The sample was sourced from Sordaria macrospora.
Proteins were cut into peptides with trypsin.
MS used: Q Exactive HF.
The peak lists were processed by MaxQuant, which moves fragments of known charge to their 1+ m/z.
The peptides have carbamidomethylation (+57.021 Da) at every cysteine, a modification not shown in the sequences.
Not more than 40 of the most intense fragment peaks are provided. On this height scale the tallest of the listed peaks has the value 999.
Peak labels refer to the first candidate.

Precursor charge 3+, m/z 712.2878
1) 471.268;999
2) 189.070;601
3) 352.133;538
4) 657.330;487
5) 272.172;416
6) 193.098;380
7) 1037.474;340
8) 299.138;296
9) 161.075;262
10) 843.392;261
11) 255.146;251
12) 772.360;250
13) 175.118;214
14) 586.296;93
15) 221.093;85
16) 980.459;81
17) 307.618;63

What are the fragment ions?
y1+ 175.12 | y2+ 272.17 | y4+ 471.27 | y5+ 586.30 | y6+ 657.33 | y7+ 772.36 | y8+ 843.39 | y9+ 980.46 | y10+ 1037.47 | b2+ 189.07 | b3+ 352.13 | y2-NH3+ 255.15 | a2+ 161.08 | internal-GY-CO 193.10 | internal-GY 221.09

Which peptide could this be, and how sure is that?
MGYYDEDSHGHADADAQPR
ID confidence: firm, 99%